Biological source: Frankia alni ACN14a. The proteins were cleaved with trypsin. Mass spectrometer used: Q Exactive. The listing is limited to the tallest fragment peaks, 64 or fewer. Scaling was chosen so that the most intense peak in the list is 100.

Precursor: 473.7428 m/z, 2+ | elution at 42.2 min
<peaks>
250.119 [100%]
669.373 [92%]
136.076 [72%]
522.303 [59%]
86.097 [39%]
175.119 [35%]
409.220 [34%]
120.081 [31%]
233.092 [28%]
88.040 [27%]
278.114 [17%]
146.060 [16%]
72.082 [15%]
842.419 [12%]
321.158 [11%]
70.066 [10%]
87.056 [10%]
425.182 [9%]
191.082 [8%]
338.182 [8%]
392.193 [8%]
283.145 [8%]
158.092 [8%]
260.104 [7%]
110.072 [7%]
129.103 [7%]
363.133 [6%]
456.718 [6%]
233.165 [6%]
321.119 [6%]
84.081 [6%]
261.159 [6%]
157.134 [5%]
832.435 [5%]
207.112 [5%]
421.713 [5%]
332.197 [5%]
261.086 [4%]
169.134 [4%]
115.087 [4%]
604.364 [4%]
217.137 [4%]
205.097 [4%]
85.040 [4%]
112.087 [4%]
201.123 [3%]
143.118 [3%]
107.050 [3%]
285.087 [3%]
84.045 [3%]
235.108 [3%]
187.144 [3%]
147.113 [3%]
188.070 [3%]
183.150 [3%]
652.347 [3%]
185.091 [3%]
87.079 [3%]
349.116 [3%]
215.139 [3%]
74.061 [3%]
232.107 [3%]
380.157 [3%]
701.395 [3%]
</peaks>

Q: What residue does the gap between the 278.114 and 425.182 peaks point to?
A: The residue mass of phenylalanine (F) is 147.068, which matches the gap of 147.068.

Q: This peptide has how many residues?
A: The peptide is 7 residues long.

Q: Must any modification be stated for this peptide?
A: No, none to report.

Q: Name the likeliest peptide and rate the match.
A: NYFLAYR (near certain)

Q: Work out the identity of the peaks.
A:
250.12 a2
669.37 y5
136.08 imm. Y
522.30 y4
86.10 imm. L/I
175.12 y1
409.22 y3
120.08 imm. F
278.11 b2
321.16 y2-NH3
87.06 a1
425.18 b3
338.18 y2
392.19 y3-NH3
158.09 y1-NH3
260.10 b2-H2O
233.17 int FL-CO
261.16 int FL
832.44 y6
207.11 int AY-CO
332.20 int FLA
261.09 b2-NH3
112.09 imm. R-NH3
235.11 int AY
652.35 y5-NH3